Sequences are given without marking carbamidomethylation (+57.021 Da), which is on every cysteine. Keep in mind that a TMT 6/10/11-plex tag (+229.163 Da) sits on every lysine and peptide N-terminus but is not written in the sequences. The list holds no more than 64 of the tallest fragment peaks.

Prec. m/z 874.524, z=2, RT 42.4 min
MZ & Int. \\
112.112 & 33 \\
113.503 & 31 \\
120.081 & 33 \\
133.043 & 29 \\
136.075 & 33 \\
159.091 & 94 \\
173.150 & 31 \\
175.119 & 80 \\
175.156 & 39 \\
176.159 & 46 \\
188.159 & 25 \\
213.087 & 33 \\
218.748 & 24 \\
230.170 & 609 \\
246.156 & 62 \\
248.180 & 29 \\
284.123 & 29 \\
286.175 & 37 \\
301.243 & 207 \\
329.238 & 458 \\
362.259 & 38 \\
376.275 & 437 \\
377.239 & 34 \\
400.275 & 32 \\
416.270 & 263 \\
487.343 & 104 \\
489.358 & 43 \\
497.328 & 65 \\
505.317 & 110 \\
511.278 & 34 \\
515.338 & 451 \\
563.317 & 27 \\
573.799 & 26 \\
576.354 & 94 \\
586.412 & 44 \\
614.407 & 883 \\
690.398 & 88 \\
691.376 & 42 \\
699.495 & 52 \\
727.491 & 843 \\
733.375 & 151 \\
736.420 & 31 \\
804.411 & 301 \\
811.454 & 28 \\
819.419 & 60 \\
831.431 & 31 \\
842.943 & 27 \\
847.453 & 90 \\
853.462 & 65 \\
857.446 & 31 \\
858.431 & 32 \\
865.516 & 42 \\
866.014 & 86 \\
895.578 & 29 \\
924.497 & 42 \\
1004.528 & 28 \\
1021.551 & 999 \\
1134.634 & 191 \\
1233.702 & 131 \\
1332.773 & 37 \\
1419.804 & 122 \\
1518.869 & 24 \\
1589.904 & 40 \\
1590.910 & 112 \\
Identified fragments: 376.275 = y1; 505.317 = y2; 576.354 = y3; 690.398 = y4; 853.462 = y5; 924.497 = y6; 1021.551 = y7; 511.278 = y7^2+; 1134.634 = y8; 1233.702 = y9; 1332.773 = y10; 1419.804 = y11; 329.238 = b1; 416.270 = b2; 515.338 = b3; 614.407 = b4; 727.491 = b5; 895.578 = b7; 1004.528 = y7-NH3; 497.328 = b3-H2O; 301.243 = a1; 487.343 = a3; 586.412 = a4; 699.495 = a5; 865.516 = precursor-H2O^2+; 866.014 = precursor-NH3^2+; 286.175 = internal SVV; 136.075 = imm(Y); 230.170 = intact tag
Interpretation: VSVVIPAYNAEK (firm)
Modifications: only the fixed ones
Elemental formula: C75[13C]8H136N16[15N]2O22
Matched intensity: 78%
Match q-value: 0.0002
Protein: Glycosyltransferase family 2 protein (DQK91_06505, A0A6P1ZLW8)
Measured neutral mass: 1747.033 Da

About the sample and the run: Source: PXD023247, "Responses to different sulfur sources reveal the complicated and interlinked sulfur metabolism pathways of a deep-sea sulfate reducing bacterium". The sample derives from Oceanidesulfovibrio marinus. Sample conditions: run type: fraction series; strain: CS1; material: cells. Protease used: trypsin. The spectra come from Q Exactive Plus, and fragmentation was by HCD.